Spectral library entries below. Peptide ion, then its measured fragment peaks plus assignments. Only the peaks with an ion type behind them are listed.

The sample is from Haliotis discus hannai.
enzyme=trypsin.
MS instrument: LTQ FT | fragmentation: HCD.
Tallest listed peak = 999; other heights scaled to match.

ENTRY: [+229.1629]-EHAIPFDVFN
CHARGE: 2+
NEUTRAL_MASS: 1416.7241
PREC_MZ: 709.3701
mz:360.1549 int:999 (int(PFD))
mz:567.3083 int:973 (b3+)
mz:680.3920 int:925 (b4+)
mz:496.2712 int:308 (b2+)
mz:120.0809 int:279 (F immonium)
mz:217.1333 int:194 (int(PF-CO))
mz:230.1700 int:147 (whole tag)
mz:652.3970 int:147 (a4+)
mz:359.2124 int:135 (b1+)
mz:245.1282 int:121 (int(PF))
mz:539.3134 int:120 (a3+)
mz:280.1288 int:116 (y2+)
mz:133.0608 int:108 (y1+)
mz:263.1024 int:105 (y2-NH3+)
mz:1039.5402 int:104 (b7+)
mz:520.2736 int:84 (b7++)
mz:459.2231 int:83 (int(PFDV))
mz:468.2766 int:57 (a2+)
mz:219.1489 int:47 (int(VF-CO))
mz:331.2178 int:30 (a1+)
mz:215.1025 int:29 (int(DV))
mz:187.1075 int:29 (int(DV-CO))
mz:209.1031 int:23 (int(HA))
mz:322.1869 int:19 (int(HAI))
mz:247.1438 int:18 (int(VF))
mz:473.2383 int:16 (int(IPFD))
mz:389.2260 int:15 (b5++)
mz:362.1707 int:13 (y3-NH3+)
mz:358.2100 int:12 (int(IPF))
END
Conf.: 99%

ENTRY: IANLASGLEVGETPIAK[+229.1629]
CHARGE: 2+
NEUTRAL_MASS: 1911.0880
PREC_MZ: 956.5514
mz:657.4486 int:999 (y4+)
mz:376.2753 int:726 (y1+)
mz:299.1709 int:716 (b3+)
mz:447.3121 int:606 (y2+)
mz:230.1699 int:556 (whole tag)
mz:944.5599 int:533 (y7+)
mz:758.4958 int:259 (y5+)
mz:1043.6299 int:220 (y8+)
mz:185.1282 int:210 (b2+)
mz:370.2079 int:170 (int(ANLA))
mz:186.0870 int:149 (int(AN))
mz:228.1339 int:128 (int(NL))
mz:384.2602 int:120 (a4+)
mz:1172.6694 int:113 (y9+)
mz:200.1391 int:107 (int(NL-CO))
mz:887.5448 int:97 (y6+)
mz:412.2541 int:85 (b4+)
mz:254.1495 int:84 (int(LAS-H2O))
mz:387.1864 int:77 (int(SGLE))
mz:610.3191 int:69 (b7-NH3+)
mz:157.1333 int:66 (a2+)
mz:926.5491 int:62 (y7-H2O+)
mz:211.1436 int:57 (int(PI))
mz:300.1549 int:57 (int(GLE))
mz:183.1489 int:54 (int(PI-CO))
mz:271.1761 int:54 (a3+)
mz:282.1440 int:54 (b3-NH3+)
mz:258.1443 int:53 (int(SGL))
mz:270.1077 int:48 (int(GET-H2O))
mz:395.2288 int:46 (b4-NH3+)
mz:1342.7749 int:45 (y11+)
mz:272.1596 int:43 (int(LAS))
mz:483.2916 int:42 (b5+)
mz:288.1183 int:41 (int(GET))
mz:466.2653 int:41 (b5-NH3+)
mz:282.1808 int:40 (int(PIA))
mz:171.1124 int:40 (int(GL))
END
Conf.: 99%